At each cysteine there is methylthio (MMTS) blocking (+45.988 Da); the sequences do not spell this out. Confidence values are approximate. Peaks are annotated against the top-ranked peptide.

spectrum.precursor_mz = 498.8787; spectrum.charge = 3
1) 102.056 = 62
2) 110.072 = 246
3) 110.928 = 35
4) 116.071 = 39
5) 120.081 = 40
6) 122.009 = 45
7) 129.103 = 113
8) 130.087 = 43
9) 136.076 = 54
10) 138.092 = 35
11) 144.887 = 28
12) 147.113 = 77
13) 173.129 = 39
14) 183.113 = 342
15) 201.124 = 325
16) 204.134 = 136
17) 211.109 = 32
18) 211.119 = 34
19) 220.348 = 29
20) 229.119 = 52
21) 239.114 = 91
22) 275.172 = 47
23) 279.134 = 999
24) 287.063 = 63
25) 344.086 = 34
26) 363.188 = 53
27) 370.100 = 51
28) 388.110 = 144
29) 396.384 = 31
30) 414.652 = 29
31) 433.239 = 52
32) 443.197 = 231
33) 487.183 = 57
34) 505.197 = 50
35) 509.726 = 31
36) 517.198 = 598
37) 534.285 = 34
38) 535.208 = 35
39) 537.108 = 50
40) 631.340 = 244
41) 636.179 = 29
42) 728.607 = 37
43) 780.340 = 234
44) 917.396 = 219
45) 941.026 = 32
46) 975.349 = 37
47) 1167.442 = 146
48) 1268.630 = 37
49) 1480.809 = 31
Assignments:
a1: 102.056
Imm-H: 110.072
y1-H2O: 129.103
y1-NH3: 130.087
y3++: 138.092
y1: 147.113
a2: 201.124
y2: 204.134
b2-H2O: 211.109
b2: 229.119
y3: 275.172
internal CTH-H2O: 370.100
internal CTH: 388.110
y5: 433.239
internal VCTH: 487.183
y10++: 509.726
y6: 534.285
internal CTHC: 537.108
y7: 631.340
y8: 780.340
y9: 917.396
y11: 1167.442
Proposed sequence: EVVCTHCPTGTAGK (almost certain, 99%)
Modifications: only the fixed ones
Chemical formula: C59H99N17O20S4
Monoisotopic mass: 1493.6135 Da
Explained intensity: 44%
Bonds covered: 11 of 13
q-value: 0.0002
Protein: Laminin subunit gamma-1 (Lamc1, P02468)
Species: Mus musculus
Measured neutral mass: 1493.614 Da
Order not shown by the fragments: E1-V2, G10-T11

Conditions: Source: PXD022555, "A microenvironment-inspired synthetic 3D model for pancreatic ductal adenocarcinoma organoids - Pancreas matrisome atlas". The sample was taken from Mus musculus. Recorded for this sample: strain: C57BL/6; material: pancreas; health: normal; extract: extracellular matrix proteins. Cleavage enzyme: trypsin. MS/MS acquired on Q Exactive HF-X.